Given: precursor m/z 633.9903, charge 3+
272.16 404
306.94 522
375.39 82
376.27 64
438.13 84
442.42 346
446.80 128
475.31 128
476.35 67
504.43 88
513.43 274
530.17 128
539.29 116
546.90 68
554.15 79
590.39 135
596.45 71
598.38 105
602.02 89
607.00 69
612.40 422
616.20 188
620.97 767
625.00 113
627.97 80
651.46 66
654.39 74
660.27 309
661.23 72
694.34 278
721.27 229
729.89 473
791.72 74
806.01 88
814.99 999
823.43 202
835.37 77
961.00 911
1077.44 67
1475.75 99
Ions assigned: 272.16 y2+, 438.13 b8-H2O++ or b8-NH3++, 442.42 y3+, 446.80 b8++, 475.31 b9++, 513.43 y4+, 530.17 b10-H2O++ or a4+, 539.29 b10++, 590.39 y11++, 620.97 b11++, 627.97 precursor-H2O+++, 660.27 y5+, 661.23 y5+ isotope, 694.34 b12++, 721.27 b5+, 729.89 b13++, 806.01 b14-H2O++, 814.99 b14++, 823.43 y6+, 835.37 b7+, 1077.44 b10+
Sequence: [TMT6plex]-SSGPYGGGGQYFAK[Acetyl]PR 99%
Modified residues: a TMT 6/10/11-plex tag on the N-terminus and acetylation on K14
Molecular formula: C83[13C]4H127N22[15N]O25
Calculated mass: 1898.9478 Da
Cleavages seen: 9 of 15
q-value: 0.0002
Observed mass: 1898.949 Da
Residues whose order the peaks leave open: S1-Y5, P15-R16

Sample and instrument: The sample was taken from Homo sapiens. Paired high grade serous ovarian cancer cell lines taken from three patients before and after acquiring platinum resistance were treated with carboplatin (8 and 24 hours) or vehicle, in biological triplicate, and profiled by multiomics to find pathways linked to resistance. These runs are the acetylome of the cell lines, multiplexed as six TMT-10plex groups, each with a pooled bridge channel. Cell lysates digested, acetyl-lysine peptides enriched with an antibody, TMT-10plex labelled with a pooled bridge channel, analysed by LC-MS/MS on an Orbitrap Fusion. Experimental condition: material: cells; health: high grade serous ovarian cancer; extract: acetyl-lysine peptide enrichment (acetylome); multiplexed conditions: cell line pairs (platinum-sensitive and resistant), carboplatin 8 h, 24 h or vehicle, plus bridge channel. Cleavage enzyme: trypsin. MS/MS on Orbitrap Fusion, fragmentation by CID. MS2 resolution: low (0.5 m/z tolerance).